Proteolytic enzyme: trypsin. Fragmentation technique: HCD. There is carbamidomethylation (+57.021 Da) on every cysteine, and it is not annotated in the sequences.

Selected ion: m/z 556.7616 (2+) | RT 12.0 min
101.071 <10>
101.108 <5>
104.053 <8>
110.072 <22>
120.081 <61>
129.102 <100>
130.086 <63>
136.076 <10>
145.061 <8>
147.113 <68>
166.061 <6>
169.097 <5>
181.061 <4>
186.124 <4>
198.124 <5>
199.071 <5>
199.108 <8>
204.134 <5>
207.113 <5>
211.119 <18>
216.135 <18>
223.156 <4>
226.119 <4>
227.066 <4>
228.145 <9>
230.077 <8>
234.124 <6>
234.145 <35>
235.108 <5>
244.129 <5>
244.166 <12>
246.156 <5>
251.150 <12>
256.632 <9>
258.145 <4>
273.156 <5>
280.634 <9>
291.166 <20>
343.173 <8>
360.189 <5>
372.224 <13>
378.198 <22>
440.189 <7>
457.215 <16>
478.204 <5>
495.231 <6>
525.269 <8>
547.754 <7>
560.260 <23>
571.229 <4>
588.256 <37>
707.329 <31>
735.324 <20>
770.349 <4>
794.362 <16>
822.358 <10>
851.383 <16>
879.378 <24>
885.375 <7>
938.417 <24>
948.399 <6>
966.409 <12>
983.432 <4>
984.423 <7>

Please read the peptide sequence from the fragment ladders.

The precursor, m/z 556.7616 with charge state 2+, has neutral mass 1111.509 Da.

Stepping through the y ions from the C-terminus, beginning from water plus a proton (19.018):
y1 147.113: +128.095 = K
y2 234.145: +87.032 = S
y3 291.166: +57.021 = G
y4 378.198: +87.032 = S
y5 525.269: +147.071 = F
y7 770.349: +245.080 = a gap that fits M + N (order open)
y8 885.375: +115.026 = D
The last y ion falls 227.14 short of MH+, which corresponds to a gap that fits A + R, or L/I + N, or Q + V (order open)

The b-ion series, read from the N-terminus, with a start of 1.007 (one proton):
b2 228.145: +227.138 = a gap that fits A + R, or L/I + N, or Q + V (order open)
b3 343.173: +115.028 = D
b4 457.215: +114.042 = N
b5 588.256: +131.041 = M
b6 735.324: +147.068 = F
b7 822.358: +87.034 = S
b8 879.378: +57.020 = G
b9 966.409: +87.031 = S
Gap from the last b ion to MH+ - H2O: 128.10 = K

Reading, N- to C-terminus: [gap 227.138]DNMFSGSK (unresolved stretches are given as masses).

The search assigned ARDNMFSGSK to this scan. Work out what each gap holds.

227.138: AR, 227.138 by calculation
Its calculated mass is 1111.508 Da, and the precursor gives 1111.509.

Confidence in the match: 0.99
Peaks accounted for:
* 147.113 = y1
* 234.145 = y2
* 291.166 = y3
* 378.198 = y4
* 525.269 = y5
* 770.349 = y7
* 885.375 = y8
* 228.145 = b2
* 343.173 = b3
* 457.215 = b4
* 588.256 = b5
* 735.324 = b6
* 822.358 = b7
* 879.378 = b8
* 440.189 = b8 2+
* 966.409 = b9
* 129.102 = y1-H2O
* 130.086 = y1-NH3
* 216.135 = y2-H2O
* 273.156 = y3-H2O
* 360.189 = y4-H2O
* 211.119 = b2-NH3
* 571.229 = b5-NH3
* 948.399 = b9-H2O
* 560.260 = a5
* 707.329 = a6
* 794.362 = a7
* 851.383 = a8
* 938.417 = a9
* 547.754 = prec-H2O 2+
* 145.061 = SG internal
* 207.113 = FS-CO internal
* 230.077 = DN internal
* 235.108 = FS internal
* 101.108 = imm. K
* 104.053 = imm. M
* 120.081 = imm. F